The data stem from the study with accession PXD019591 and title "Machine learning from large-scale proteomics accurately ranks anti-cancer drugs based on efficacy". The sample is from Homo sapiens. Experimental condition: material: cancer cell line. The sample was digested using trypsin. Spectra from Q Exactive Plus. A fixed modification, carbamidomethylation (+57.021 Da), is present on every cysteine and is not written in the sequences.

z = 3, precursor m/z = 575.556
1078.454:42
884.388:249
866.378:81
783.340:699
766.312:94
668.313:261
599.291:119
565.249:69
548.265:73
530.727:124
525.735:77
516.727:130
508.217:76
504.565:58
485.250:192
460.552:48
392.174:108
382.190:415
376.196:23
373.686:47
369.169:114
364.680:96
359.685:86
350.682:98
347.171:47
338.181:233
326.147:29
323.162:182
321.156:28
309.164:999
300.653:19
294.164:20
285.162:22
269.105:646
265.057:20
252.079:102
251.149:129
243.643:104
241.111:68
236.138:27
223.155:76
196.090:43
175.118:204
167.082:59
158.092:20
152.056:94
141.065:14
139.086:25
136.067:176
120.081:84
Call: MHLPS[Phospho]PTDS[Phospho]NFYR [high, 99%]
Formula: C69H103N19O27P2S
Cleavages seen: 6 of 12
Source protein: Epidermal growth factor receptor (EGFR, P00533)
Position in protein: 987-999
Protein's organism: Homo sapiens
Precursor neutral mass: 1723.646 Da
Peak identities:
1078.454:42 = none
884.388:249 = y7-H3PO4
866.378:81 = none
783.340:699 = y6-H3PO4
766.312:94 = none
668.313:261 = y5-H3PO4
599.291:119 = y4
565.249:69 = none
548.265:73 = b5-H3PO4
530.727:124 = none
525.735:77 = none
516.727:130 = none
508.217:76 = none
504.565:58 = none
485.250:192 = y3
460.552:48 = none
392.174:108 = y6-H3PO4++
382.190:415 = b3
376.196:23 = none
373.686:47 = b7-H3PO4++
369.169:114 = none
364.680:96 = none
359.685:86 = none
350.682:98 = none
347.171:47 = none
338.181:233 = y2
326.147:29 = none
323.162:182 = b6-H3PO4++
321.156:28 = y2-NH3
309.164:999 = none
300.653:19 = none
294.164:20 = none
285.162:22 = none
269.105:646 = b2
265.057:20 = PS[Phospho] internal
252.079:102 = none
251.149:129 = HL internal
243.643:104 = none
241.111:68 = a2
236.138:27 = none
223.155:76 = HL-CO internal
196.090:43 = none
175.118:204 = y1
167.082:59 = none
158.092:20 = y1-NH3
152.056:94 = none
141.065:14 = none
139.086:25 = none
136.067:176 = none
120.081:84 = imm. F